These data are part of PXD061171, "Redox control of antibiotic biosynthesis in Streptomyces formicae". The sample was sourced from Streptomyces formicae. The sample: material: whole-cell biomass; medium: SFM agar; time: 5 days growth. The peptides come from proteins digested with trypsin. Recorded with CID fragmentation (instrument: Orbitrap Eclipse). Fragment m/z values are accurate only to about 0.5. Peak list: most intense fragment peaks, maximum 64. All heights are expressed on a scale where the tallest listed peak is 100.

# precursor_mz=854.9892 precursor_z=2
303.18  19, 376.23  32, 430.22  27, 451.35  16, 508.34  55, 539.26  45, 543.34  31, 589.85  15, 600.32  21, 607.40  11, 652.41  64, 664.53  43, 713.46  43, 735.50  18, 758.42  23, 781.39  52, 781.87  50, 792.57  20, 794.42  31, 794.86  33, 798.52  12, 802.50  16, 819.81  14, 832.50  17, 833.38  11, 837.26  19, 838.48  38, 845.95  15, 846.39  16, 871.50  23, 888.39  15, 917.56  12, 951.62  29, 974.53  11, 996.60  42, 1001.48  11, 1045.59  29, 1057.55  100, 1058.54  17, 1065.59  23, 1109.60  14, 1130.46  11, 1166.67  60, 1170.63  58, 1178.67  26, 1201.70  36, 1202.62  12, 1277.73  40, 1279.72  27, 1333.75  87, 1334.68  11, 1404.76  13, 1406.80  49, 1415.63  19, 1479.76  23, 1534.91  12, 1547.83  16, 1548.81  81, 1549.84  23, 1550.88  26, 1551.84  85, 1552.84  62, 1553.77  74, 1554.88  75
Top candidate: (tmtpro)-AYIWLNLVEQR
Confidence: almost certain, 99%
Lower-ranked matches: none
Modifications: a TMTpro tag on the N-terminus
Precursor error: +0.3 ppm
Bond coverage: 10 of 10
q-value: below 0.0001
Residues whose order the peaks leave open: none
Assignments: y2 +QR (303.18), y6 (758.42), y7 +L (871.50), y8 +W (1057.55), y9 +I (1170.63), y10 +Y (1333.75), b1 +(tmtpro)-A (376.23), b2 +Y (539.26), b3 +I (652.41), b4 +W (838.48), b5 +L (951.62), b6 +N (1065.59), b7 +L (1178.67), b8 +V (1277.73), b9 +E (1406.80), b10 +Q (1534.91), precursor-H2O++ (845.95), y8 13C (1058.54), y10 13C (1334.68)